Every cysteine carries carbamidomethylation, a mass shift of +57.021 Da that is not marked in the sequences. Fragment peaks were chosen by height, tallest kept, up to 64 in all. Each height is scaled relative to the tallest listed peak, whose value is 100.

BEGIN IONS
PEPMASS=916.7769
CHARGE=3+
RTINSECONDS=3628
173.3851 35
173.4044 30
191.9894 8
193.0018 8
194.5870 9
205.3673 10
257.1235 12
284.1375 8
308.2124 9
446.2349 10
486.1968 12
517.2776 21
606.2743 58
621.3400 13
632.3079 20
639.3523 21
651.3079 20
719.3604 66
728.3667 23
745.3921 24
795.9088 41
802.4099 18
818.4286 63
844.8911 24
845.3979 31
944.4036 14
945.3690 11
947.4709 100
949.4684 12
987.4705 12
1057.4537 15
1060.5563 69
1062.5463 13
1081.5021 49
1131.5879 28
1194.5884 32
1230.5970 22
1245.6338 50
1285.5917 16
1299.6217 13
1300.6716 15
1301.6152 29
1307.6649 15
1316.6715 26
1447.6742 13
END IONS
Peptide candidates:
1. AANFLDLGGGAGADAMANALEVINTDEK (99%)
Monoisotopic mass: 2747.3072 Da | Bonds covered: 14 of 27 | From protein: Succinate--CoA ligase [ADP-forming] subunit beta (sucC, A0A0D8FTE7) | Order not shown by the fragments: A1-N3, F4-L5, G9-A15, N24-K28
Fragment matches: 257.1235 (b3), 517.2776 (b5), 606.2743 (y5), 632.3079 (b6), 719.3604 (y6), 728.3667 (b7-NH3), 745.3921 (b7), 802.4099 (b8), 818.4286 (y7), 947.4709 (y8), 1060.5563 (y9), 1131.5879 (y10), 1245.6338 (y11), 1301.6152 (b15), 1316.6715 (y12)

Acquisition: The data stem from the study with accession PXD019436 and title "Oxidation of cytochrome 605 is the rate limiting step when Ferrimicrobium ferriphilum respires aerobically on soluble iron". Source organism: Ferrimicrobium acidiphilum DSM 19497. Experimental condition: run type: fraction series; strain: DSM 19497; material: cells; fraction: basic reverse phase fraction 12. Protease: trypsin. Instrument: Orbitrap Fusion (fragmentation by HCD).